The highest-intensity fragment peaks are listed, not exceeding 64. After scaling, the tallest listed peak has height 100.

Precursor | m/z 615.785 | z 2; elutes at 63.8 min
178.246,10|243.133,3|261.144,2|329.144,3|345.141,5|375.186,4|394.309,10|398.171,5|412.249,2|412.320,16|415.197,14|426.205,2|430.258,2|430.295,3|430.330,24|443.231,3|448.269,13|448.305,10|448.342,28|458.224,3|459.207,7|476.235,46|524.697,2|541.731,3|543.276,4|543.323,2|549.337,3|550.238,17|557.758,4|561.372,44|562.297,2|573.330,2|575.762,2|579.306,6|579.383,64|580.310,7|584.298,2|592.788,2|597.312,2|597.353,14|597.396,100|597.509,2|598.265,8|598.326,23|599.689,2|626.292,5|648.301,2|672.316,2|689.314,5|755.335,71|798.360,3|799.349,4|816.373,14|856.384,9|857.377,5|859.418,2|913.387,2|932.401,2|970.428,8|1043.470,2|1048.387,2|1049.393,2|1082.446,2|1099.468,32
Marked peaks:
y2 +EI	261.144
y3 +N	375.186
y4 +T	476.235
y7 +PNE	816.373
b3 +WLD	415.197
b5 +PN	626.292
b6 +E	755.335
b7 +T	856.384
b8 +N	970.428
b9 +E	1099.468
y2-H2O	243.133
y4-H2O	458.224
y4-NH3	459.207
y7-H2O	798.360
y7-NH3	799.349
y8-H2O	913.387
b9-NH3	1082.446
internal-NET	345.141
Likeliest peptide: WLDPNETNEI, 99%
Modified residues: none
Elemental formula: C54H79N13O20
Share of listed intensity explained: 33%
Cleavages seen: 6 of 9
Measured neutral mass: 1229.555 Da

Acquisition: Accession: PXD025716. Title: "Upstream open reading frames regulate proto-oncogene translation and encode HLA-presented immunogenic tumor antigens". The sample was sourced from Homo sapiens. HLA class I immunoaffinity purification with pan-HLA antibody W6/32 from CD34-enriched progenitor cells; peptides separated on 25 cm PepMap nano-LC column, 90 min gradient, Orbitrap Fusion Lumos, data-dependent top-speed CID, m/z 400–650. Sample conditions: material: CD34-enriched hematopoietic progenitor cells from mobilized blood; clinical group: benign (no hematological malignancy); extract: HLA class I peptides (W6/32 immunoaffinity); method: nano-LC-MS/MS, Orbitrap Fusion Lumos, CID, positive. Peptides analyzed as is, no protease digest. Fragmentation: CID.